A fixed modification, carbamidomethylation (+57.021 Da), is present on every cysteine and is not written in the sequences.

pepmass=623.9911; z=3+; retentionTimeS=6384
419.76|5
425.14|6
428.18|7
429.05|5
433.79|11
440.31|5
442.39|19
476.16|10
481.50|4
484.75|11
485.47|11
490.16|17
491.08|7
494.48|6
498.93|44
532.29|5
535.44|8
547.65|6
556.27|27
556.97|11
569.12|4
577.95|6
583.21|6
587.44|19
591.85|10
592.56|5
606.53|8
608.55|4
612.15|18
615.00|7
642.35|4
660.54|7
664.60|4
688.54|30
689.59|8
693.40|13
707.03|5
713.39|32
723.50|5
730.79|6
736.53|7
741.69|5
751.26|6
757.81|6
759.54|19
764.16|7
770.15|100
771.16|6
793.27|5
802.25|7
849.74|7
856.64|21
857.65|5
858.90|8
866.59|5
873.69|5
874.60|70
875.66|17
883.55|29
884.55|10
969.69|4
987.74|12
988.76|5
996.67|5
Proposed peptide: LNHQQDFIDATFTALK[+8.0142] (secure)
Modified residues: a heavy SILAC label on K16 | Calculated monoisotopic mass: 1868.9512 Da | Matched intensity: 43% | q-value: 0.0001 | From protein: Uncharacterized protein (NWMN_0647, A0A0H3K6N5) | Taxon: Staphylococcus aureus | Measured neutral mass: 1868.951 Da | Order not fixed by the main ion series: L1-D6, T13-K16
Peak annotations: y8 at 874.60 | b8++ at 498.93 | y6 at 688.54 | b7 at 883.55 | b9++ at 556.27 | b7++ at 442.39 | y7 at 759.54 | y5 at 587.44 | y8 iso1 at 875.66 | y9 at 987.74 | y9-H2O++ at 485.47 | b7 iso1 at 884.55 | b10++ at 591.85 | b6 at 736.53 | y9++ at 494.48 | y4 at 440.31 | y9 iso1 at 988.76 | b8 at 996.67

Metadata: The biological material was derived from Staphylococcus aureus subsp. aureus str. Newman. Proteolysis was carried out with trypsin. The experiment used CID for fragmentation. Fragment m/z values are accurate only to about 0.5.